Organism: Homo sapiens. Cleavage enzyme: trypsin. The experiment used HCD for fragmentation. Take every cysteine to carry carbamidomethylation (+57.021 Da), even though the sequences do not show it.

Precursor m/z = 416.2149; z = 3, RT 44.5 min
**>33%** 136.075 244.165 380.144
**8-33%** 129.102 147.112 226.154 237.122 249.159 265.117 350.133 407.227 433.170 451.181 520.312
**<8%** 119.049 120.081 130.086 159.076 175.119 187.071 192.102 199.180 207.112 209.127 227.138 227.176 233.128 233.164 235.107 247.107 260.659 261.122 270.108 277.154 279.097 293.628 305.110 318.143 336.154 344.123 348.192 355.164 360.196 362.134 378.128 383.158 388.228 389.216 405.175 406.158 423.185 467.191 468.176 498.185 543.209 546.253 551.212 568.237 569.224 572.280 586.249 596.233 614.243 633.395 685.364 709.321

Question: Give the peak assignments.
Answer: y1 +K at 147.112, y2 +P at 244.165, y3 +Y at 407.227, y4 +L at 520.312, y4 2+ at 260.659, y5 +I at 633.395, b2 +TY at 265.117, b3 +D at 380.144, b4 +A at 451.181, b5 +Y at 614.243, y1-H2O at 129.102, y1-NH3 at 130.086, y2-H2O at 226.154, y2-NH3 at 227.138, y3-H2O at 389.216, b2-H2O at 247.107, b3-H2O at 362.134, b4-H2O at 433.170, b5-H2O at 596.233, b6-H2O at 709.321, a2 at 237.122, a4 at 423.185, a5 at 586.249, int DA-CO at 159.076, int DA at 187.071, int IL-CO at 199.180, int AY-CO at 207.112, int IL at 227.176, int YP-CO at 233.128, int AY at 235.107, int YI-CO at 249.159, int YP at 261.122, int YI at 277.154, int YD at 279.097, int AYI at 348.192, int YDA at 350.133, imm(Y) at 136.075

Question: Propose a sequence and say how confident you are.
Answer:
1) TYDAYILYPK - near certain